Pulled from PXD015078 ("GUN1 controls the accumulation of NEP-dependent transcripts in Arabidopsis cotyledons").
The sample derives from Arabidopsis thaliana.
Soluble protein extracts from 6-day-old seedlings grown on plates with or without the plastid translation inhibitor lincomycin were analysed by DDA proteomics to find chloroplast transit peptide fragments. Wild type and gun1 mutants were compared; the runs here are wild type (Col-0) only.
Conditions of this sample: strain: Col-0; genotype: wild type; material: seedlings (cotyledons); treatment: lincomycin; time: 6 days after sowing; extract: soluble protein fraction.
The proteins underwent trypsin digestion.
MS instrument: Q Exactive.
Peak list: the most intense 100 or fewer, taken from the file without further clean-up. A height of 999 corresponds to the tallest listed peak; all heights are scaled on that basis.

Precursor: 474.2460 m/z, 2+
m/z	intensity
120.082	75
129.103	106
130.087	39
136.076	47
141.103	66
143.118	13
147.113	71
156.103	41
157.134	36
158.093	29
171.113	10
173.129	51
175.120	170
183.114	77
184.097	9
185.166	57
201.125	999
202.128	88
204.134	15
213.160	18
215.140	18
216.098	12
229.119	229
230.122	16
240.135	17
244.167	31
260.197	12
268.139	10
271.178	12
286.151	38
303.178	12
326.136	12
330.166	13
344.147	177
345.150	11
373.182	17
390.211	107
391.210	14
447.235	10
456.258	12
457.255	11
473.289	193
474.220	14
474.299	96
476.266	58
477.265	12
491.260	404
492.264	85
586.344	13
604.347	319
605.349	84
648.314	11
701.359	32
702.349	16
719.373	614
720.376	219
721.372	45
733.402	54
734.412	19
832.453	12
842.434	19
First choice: DLDITSQR
Confidence in the match: 99%
Mods: none; Molecular formula: C38H66N12O16; Matched intensity: 73%; Cleavages seen: 7 of 7; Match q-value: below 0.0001; Order taken from the database: none
Fragment assignments:
158.093: y1-17
175.120: y1
201.125: a2
202.128: a2+i
215.140: int IT
216.098: int SQ
229.119: b2
230.122: b2+i
286.151: y2-17
303.178: y2
326.136: b3-18
330.166: int DIT
344.147: b3
345.150: b3+i
373.182: y3-17
390.211: y3
491.260: y4
492.264: y4+i
604.347: y5
605.349: y5+i
701.359: y6-18
702.349: y6-17
719.373: y6
720.376: y6+i
832.453: y7